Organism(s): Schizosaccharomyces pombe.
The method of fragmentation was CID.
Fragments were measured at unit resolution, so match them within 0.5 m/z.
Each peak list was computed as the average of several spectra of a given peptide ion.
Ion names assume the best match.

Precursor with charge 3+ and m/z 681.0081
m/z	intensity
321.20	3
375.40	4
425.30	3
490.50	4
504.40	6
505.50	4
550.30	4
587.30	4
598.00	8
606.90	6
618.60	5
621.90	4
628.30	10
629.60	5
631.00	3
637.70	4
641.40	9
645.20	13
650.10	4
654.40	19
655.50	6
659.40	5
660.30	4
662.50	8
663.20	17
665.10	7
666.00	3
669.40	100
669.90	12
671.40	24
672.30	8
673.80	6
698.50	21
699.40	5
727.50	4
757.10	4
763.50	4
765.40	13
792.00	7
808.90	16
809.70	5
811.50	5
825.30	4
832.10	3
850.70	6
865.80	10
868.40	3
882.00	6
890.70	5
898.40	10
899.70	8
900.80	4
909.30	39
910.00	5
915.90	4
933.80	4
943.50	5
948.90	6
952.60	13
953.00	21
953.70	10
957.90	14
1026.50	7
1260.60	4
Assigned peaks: 375.40 -> y3+; 504.40 -> y4+; 641.40 -> y5+; 698.50 -> y6+; 811.50 -> y7+; 898.40 -> y8+; 1026.50 -> y9+; 587.30 -> y10++; 1260.60 -> y11+; 631.00 -> y11++; 765.40 -> y14++; 808.90 -> y15++; 865.80 -> y16++; 909.30 -> y17++; 952.60 -> y18++; 425.30 -> b4+; 868.40 -> b9+; 663.20 -> b13-H2O++; 699.40 -> y6+ M+1
Peptide: HSSISPTASFQSIGHELSR
Confidence: 99%
Modifications: none
Elemental formula: C87H137N27O30
Monoisotopic mass: 2040.0025 Da
Explained intensity: 32%
Organism: Schizosaccharomyces pombe
Order not shown by the fragments: P6-A8, L17-R19